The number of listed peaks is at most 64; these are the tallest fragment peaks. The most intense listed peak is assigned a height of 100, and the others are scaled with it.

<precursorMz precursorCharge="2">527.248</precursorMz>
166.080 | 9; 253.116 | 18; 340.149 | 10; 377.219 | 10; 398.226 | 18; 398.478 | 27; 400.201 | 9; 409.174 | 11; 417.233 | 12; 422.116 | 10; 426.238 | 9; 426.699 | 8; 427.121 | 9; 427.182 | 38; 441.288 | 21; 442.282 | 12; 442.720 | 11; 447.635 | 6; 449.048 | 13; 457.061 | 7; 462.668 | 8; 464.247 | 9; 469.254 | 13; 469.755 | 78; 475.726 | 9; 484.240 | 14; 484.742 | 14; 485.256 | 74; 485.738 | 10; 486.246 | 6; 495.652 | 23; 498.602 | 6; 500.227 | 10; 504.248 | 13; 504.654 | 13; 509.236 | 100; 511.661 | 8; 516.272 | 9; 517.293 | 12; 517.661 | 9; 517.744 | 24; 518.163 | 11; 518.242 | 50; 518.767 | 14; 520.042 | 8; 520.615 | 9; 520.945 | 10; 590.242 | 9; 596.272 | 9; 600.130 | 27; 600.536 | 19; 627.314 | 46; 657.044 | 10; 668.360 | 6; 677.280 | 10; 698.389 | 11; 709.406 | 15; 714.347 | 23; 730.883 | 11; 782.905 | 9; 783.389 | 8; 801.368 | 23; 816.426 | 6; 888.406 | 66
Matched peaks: y2 (253.116), y3 (340.149), y4 (427.182), y5 (590.242), y6 (677.280), b3 (377.219), b4 (464.247), b5 (627.314), b6 (714.347), b7 (801.368), b8 (888.406), y4-H2O (409.174), prec-H2O^2 (518.242)
Interpretation: KTFSYSSSF - 99%
Molecular formula: C49H68N10O16
Bonds covered: 6 of 8
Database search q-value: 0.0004
Stretches of unproven order: K1-F3

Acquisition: This sample is of Homo sapiens origin. Experimental condition: material: peripheral blood mononuclear cells; clinical group: acute myeloid leukemia; extract: HLA-bound peptides (immunoprecipitation). Proteolytic digestion was not part of the sample preparation. Dissociation method: CID.